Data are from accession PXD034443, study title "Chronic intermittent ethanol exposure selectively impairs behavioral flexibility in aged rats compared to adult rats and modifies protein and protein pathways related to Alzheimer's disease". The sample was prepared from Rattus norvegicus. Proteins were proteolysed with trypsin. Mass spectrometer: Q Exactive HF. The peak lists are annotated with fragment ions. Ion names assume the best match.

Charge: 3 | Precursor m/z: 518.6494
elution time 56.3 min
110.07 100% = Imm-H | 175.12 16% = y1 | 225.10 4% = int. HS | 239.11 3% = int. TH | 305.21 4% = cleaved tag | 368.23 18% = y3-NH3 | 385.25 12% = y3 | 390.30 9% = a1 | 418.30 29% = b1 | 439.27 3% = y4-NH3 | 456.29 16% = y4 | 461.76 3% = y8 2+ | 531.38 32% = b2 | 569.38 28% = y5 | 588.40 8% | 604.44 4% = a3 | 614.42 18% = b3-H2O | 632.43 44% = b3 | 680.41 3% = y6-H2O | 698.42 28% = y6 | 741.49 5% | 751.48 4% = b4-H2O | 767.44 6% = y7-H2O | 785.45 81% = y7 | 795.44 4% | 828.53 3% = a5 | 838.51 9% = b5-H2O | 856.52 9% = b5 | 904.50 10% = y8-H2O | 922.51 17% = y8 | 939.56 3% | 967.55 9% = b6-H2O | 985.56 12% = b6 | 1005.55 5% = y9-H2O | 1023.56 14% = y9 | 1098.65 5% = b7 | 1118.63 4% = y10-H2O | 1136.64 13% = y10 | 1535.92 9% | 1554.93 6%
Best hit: [TMTpro]-ILTHSELAPLR - 0.99
Elemental formula: C64[13C]7H121N17[15N]2O19
Calculated monoisotopic mass: 1552.9262 Da
Precursor error: +0.1 ppm
Share of listed intensity explained: 94%
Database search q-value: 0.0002
Protein's organism: Rattus norvegicus
Measured neutral mass: 1552.926 Da